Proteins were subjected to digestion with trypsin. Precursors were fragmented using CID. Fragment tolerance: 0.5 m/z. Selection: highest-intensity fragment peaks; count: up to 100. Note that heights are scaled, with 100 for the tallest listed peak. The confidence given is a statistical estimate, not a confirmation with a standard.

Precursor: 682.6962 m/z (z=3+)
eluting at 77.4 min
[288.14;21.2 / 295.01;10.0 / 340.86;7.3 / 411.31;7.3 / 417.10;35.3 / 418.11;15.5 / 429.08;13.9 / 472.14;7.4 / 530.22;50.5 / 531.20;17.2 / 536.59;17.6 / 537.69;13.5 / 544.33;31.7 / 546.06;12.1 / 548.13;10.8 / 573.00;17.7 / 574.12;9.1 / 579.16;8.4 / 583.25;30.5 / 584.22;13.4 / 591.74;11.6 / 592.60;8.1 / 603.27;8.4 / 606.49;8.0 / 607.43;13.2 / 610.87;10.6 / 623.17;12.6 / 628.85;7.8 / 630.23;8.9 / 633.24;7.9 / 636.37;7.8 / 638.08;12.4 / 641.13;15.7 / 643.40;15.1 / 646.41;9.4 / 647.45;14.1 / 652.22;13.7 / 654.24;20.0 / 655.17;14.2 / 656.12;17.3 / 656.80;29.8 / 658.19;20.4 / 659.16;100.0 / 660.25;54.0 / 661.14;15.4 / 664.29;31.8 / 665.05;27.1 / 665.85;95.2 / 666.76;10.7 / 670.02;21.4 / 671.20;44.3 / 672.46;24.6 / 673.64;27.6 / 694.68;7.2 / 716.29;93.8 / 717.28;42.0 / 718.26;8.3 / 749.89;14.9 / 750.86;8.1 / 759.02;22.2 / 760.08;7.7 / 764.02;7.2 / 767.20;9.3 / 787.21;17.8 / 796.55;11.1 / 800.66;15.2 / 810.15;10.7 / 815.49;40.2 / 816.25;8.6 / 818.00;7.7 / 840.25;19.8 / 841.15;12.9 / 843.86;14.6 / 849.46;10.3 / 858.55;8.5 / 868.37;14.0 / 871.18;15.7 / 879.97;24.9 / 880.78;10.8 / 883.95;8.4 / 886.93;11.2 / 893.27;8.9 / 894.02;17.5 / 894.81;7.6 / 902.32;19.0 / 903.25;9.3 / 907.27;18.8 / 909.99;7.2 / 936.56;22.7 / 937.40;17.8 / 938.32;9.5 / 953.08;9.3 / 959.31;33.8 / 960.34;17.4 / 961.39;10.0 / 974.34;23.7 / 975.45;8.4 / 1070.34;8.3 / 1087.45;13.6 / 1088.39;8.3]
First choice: FLSVTEPSLLGDAGELEIR
Match confidence: firm, 99%
Formula: C91H148N22O31
Explained intensity: 48%
Bond coverage: 12 of 18
Precursor neutral mass: 2045.067 Da
Order not fixed by the main ion series: F1-L2, S3-T5, E6-L9
Annotation:
m/z 659.16: y5+
m/z 665.85: b13++
m/z 716.29: y6+
m/z 660.25: y5+ iso1
m/z 530.22: y4+
m/z 717.28: y6+ iso1
m/z 815.49: b16++
m/z 417.10: y3+
m/z 959.31: y9+
m/z 544.33: b10++
m/z 879.97: b17++
m/z 974.34: b9+
m/z 936.56: b18++
m/z 759.02: b15++
m/z 288.14: y2+
m/z 902.32: y8+
m/z 787.21: y7+
m/z 536.59: y10++
m/z 960.34: y9+ iso1
m/z 531.20: y4+ iso1
m/z 749.89: y14++ or b15-H2O++
m/z 429.08: b4-H2O+
m/z 1087.45: b10+
m/z 548.13: b5+
m/z 903.25: y8+ iso1
m/z 630.23: b12++
m/z 893.27: y17++
m/z 975.45: b9+ iso1
m/z 1088.39: b10+ iso1
m/z 694.68: b14++